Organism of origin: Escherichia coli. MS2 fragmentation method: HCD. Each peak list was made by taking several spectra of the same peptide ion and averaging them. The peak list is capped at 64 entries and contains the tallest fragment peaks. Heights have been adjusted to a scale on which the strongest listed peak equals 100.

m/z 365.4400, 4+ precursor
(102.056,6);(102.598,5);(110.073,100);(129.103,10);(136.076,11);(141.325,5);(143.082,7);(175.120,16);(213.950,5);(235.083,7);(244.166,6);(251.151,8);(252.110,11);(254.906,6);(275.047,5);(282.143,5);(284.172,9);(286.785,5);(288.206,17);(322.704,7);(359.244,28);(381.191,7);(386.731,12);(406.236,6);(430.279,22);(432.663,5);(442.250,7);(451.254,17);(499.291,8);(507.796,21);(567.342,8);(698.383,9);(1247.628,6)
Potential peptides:
* NHSATHLMHAALR: 99%
PTMs: none | Chemical formula: C61H99N23O17S | Calculated monoisotopic mass: 1457.7310 Da | Backbone bonds with an ion: 8 of 12
Explained peaks: immonium H = 110.073; int. AA = 143.082; y_1 = 175.120; b_2-17 = 235.083; int. HL = 251.151; b_2 = 252.110; y_5^2 = 284.172; y_2 = 288.206; y_3 = 359.244; b_7^2 = 381.191; y_7^2 = 406.236; y_4 = 430.279; y_5 = 567.342; y_6 = 698.383